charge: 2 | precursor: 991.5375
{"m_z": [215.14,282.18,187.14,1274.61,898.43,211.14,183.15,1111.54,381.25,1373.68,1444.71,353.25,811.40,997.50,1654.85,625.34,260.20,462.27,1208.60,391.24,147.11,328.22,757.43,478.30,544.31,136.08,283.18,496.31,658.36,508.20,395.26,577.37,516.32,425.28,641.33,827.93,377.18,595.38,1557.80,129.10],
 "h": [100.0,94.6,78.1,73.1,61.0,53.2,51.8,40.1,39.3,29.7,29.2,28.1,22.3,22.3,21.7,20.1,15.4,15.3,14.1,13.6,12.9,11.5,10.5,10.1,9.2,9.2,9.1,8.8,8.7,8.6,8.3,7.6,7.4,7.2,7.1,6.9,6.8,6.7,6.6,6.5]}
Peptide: TLLPLAVYNVSGEYAMLK [0.99]
Modified residues: none | Molecular formula: C92H148N20O26S | Calculated monoisotopic mass: 1981.0594 Da | Precursor error: +0.5 ppm | Matched intensity: 88% | Bond coverage: 15 of 17 | Protein's organism: Helicobacter cinaedi | Order not shown by the fragments: T1-L2, G12-E13
Marked peaks: b2 (215.14); internal PLA (282.18); a2 (187.14); y11 (1274.61); y8 (898.43); internal LP (211.14); internal LP-CO (183.15); y10 (1111.54); internal PLAV (381.25); y12 (1373.68); y13 (1444.71); y7 (811.40); y9 (997.50); y15 (1654.85); y5 (625.34); y2 (260.20); y4 (462.27); y3 (391.24); y1 (147.11); b3 (328.22); internal PLAVY (544.31); Y immonium (136.08); internal PLAVYN (658.36); internal LPLA (395.26); b4 (425.28); y15^2 (827.93); internal VYN (377.18); y14 (1557.80); y1-H2O (129.10)

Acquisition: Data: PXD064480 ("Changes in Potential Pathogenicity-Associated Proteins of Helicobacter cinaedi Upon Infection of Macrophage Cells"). Sample: Helicobacter cinaedi CCUG 18818 = ATCC BAA-847. Enzyme used for proteolysis: trypsin. The instrument was Q Exactive HF.